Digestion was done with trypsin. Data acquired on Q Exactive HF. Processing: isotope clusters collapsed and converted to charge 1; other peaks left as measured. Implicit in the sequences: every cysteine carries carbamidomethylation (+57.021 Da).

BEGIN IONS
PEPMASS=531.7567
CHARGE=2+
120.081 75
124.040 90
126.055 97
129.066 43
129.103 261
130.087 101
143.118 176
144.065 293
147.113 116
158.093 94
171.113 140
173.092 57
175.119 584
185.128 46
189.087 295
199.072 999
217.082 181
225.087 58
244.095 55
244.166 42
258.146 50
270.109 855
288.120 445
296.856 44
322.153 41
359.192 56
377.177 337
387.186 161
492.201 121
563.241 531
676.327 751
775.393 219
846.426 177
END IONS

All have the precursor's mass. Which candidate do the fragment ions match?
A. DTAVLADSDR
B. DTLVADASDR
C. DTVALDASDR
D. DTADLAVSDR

The answer is A.

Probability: 99%
Peak labels: 175.12 -> y1, 377.18 -> y3, 492.20 -> y4, 563.24 -> y5, 676.33 -> y6, 775.39 -> y7, 846.43 -> y8, 217.08 -> b2, 288.12 -> b3, 387.19 -> b4, 158.09 -> y1-NH3, 199.07 -> b2-H2O, 270.11 -> b3-H2O, 189.09 -> a2, 359.19 -> a4, 143.12 -> internal AV-CO, 171.11 -> internal AV, 173.09 -> internal TA, 185.13 -> internal LA